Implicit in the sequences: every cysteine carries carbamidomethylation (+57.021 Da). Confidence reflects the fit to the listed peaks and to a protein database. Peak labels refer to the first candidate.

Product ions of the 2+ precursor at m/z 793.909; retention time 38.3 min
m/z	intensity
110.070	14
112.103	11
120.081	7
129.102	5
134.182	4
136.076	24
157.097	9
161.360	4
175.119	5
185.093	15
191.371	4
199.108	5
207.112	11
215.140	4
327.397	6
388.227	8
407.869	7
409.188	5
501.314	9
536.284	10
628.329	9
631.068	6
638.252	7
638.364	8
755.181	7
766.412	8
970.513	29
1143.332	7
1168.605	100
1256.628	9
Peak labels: [(175.119, "y1 +R"), (388.227, "y4 +GGV"), (501.314, "y5 +I"), (638.364, "y6 +H"), (766.412, "y7 +Q"), (970.513, "y9 +GF"), (536.284, "y10^2+ +T"), (1168.605, "y11 +P"), (628.329, "y12^2+ +S"), (1256.628, "b12"), (207.112, "a2"), (129.102, "internal GV-CO"), (157.097, "internal GV"), (185.093, "internal PS"), (199.108, "internal PT"), (110.070, "imm. H"), (120.081, "imm. F"), (136.076, "imm. Y")]
Shortlist: {"YAPSPTGFQHIGGVR": "99%"}
Modified residues: none | Formula: C72H107N21O20 | Calculated monoisotopic mass: 1585.8001 Da | Observed mass: 1585.803 Da

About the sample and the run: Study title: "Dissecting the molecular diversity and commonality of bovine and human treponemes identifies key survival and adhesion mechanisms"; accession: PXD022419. The sample: organism: Treponema pedis; material: cell pellet. The digesting enzyme was trypsin. The instrument used was Q Exactive.